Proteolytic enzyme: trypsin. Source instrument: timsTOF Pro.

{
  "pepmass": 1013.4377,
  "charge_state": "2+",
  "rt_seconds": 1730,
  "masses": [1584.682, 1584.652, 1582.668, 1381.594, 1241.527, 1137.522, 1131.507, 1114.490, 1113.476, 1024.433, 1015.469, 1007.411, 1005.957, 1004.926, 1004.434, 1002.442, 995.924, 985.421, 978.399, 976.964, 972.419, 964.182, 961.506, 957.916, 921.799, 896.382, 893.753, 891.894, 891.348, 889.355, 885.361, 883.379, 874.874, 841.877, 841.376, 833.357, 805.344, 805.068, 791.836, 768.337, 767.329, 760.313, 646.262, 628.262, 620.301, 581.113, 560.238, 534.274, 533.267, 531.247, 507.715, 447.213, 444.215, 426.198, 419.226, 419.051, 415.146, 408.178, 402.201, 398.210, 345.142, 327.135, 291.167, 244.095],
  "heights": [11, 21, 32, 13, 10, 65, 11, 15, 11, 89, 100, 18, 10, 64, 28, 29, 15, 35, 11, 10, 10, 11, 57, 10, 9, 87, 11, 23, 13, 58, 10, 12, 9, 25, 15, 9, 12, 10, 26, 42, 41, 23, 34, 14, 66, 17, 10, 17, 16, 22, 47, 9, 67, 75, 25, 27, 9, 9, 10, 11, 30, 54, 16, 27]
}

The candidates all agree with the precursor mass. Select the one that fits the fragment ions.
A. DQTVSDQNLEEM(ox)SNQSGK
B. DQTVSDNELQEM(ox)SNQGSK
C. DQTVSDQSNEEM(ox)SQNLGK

Option B: DQTVSDNELQEM(ox)SNQGSK. Compare the matched b and y ions: 15 for A, 20 for B and 9 for C.

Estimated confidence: 0.99
Annotation: y3 at 291.167; y4 at 419.226; y5 at 533.267; y6 at 620.301; y7 at 767.329; y8 at 896.382; y9 at 1024.433; y10 at 1137.522; y14 at 1582.668; y14 2+ at 791.836; y15 2+ at 841.376; y16 2+ at 891.894; b2 at 244.095; b3 at 345.142; b4 at 444.215; b5 at 531.247; b6 at 646.262; b7 at 760.313; b8 at 889.355; b9 at 1002.442; y4-NH3 at 402.201; y9-NH3 at 1007.411; y16-NH3 2+ at 883.379; b3-H2O at 327.135; b4-H2O at 426.198; b6-H2O at 628.262; b9-NH3 at 985.421; b10-NH3 at 1113.476; b11-H2O at 1241.527; precursor-H2O 2+ at 1004.434; precursor-NH3 2+ at 1004.926; y15 2+ isotope at 841.877